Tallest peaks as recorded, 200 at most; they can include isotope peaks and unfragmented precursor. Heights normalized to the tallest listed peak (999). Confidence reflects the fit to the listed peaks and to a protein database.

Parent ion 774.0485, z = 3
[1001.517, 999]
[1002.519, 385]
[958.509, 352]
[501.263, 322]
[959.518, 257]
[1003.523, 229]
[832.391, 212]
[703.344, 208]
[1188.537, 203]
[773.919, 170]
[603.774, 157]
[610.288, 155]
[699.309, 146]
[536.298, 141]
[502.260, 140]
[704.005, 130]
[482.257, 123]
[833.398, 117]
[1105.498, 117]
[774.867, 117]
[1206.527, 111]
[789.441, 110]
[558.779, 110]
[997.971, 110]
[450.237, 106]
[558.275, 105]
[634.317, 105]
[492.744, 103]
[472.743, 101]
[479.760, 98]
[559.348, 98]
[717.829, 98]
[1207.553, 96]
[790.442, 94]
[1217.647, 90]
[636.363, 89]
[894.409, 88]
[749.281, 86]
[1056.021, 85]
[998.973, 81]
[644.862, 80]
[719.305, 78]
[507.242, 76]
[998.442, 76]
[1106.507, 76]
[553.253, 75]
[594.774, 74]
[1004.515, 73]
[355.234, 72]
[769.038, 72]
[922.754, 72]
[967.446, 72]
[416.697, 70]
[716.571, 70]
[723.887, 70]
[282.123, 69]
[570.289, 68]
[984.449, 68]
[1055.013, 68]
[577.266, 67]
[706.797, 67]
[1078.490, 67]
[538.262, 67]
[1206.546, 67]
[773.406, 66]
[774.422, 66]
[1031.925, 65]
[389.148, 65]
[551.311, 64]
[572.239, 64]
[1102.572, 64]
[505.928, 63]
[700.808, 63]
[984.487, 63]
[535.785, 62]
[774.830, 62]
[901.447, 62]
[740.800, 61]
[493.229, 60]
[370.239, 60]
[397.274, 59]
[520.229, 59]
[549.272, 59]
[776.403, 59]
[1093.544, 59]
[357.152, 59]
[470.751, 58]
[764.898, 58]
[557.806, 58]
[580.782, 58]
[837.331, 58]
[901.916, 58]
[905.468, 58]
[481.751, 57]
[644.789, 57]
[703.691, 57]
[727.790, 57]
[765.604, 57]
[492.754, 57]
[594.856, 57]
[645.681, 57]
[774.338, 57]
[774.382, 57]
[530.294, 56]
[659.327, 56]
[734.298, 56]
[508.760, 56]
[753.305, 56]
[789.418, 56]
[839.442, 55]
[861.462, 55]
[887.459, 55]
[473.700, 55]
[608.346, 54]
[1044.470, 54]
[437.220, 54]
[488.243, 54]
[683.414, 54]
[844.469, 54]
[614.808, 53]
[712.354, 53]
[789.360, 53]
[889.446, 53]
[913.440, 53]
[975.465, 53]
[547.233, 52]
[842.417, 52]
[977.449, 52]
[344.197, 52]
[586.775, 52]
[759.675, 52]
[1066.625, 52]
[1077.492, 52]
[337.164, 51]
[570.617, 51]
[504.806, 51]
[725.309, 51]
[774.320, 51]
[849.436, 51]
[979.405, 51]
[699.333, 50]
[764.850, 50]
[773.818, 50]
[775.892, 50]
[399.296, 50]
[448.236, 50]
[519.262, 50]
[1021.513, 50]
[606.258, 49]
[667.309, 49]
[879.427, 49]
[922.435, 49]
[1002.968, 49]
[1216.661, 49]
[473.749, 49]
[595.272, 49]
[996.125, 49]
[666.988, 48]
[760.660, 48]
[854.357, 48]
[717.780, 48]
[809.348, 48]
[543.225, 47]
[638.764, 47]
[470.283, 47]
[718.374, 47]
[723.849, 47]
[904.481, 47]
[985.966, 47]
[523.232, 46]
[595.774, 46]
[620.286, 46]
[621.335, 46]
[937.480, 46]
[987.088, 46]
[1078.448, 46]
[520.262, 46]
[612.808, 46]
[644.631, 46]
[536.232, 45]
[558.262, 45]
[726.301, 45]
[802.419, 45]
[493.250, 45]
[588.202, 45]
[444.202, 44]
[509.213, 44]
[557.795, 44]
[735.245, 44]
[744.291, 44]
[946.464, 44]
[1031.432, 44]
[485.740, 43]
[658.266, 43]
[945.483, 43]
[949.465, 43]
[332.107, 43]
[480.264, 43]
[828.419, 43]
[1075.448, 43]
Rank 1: LFTFHADIC[Carbamidomethyl]TLPDTEK[Carbamyl]QIK
Confidence: 35%
Interpreted peaks:
559.348,y4
789.441,y6
1001.517,y8
501.263,y8++
557.806,y9++
832.391,b7
416.697,b7++
945.483,b8
1105.498,b9
553.253,b9++
1206.546,b10
603.774,b10++
370.239,y3-H2O
984.487,y8-NH3
492.754,y8-NH3++
344.197,b3-H2O
1188.537,b10-H2O
594.774,b10-H2O++
595.272,b10-H2O++ M+1
595.774,b10-H2O++ M+2
790.442,y6 M+1
833.398,b7 M+1
1002.519,y8 M+1
1003.523,y8 M+2
1106.507,b9 M+1
1207.553,b10 M+1

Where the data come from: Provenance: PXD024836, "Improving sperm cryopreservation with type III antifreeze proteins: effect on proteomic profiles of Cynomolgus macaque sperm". The sample: organism: Macaca fascicularis; material: sperm. The digesting enzyme was trypsin. Instrument for these spectra: timsTOF Pro.